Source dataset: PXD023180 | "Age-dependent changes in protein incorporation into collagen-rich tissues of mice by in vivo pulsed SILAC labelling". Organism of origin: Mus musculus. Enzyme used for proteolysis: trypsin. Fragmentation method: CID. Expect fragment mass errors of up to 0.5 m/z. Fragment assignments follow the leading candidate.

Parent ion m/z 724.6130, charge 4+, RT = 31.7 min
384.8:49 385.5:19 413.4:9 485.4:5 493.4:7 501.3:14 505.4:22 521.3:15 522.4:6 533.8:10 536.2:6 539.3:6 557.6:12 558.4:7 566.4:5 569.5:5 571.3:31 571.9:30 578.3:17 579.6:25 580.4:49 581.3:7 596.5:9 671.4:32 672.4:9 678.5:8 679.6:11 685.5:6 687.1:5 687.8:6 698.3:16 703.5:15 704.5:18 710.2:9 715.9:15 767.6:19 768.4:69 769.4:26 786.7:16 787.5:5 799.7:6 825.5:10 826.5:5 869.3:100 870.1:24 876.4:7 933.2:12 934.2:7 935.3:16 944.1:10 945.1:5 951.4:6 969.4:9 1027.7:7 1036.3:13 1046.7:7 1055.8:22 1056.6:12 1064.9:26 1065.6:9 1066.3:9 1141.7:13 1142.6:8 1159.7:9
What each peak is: 501.3 y5, 671.4 y7, 768.4 y8, 384.8 y8²⁺, 825.5 y9, 413.4 y9²⁺, 505.4 y11²⁺, 533.8 y12²⁺, 569.5 y13²⁺, 869.3 y19²⁺, 933.2 y21²⁺, 678.5 y23³⁺, 767.6 y26³⁺, 539.3 b6, 1159.7 b14, 580.4 b14²⁺, 944.1 b22²⁺, 1064.9 b25²⁺, 521.3 b6-H2O, 578.3 b7-H2O, 786.7 y27³⁺ or b18²⁺, 1036.3 b24²⁺ or y24-H2O²⁺, 1141.7 b14-H2O or y26-H2O²⁺, 522.4 b6-H2O+i, 672.4 y7+i, 769.4 y8+i, 826.5 y9+i
Call: GLTGPIGPP[Oxidation]GPAGAP[Oxidation]GDKGEAGPSGPP[Oxidation]GPTGAR
Chance of being right: 0.35
Lower-ranked matches: none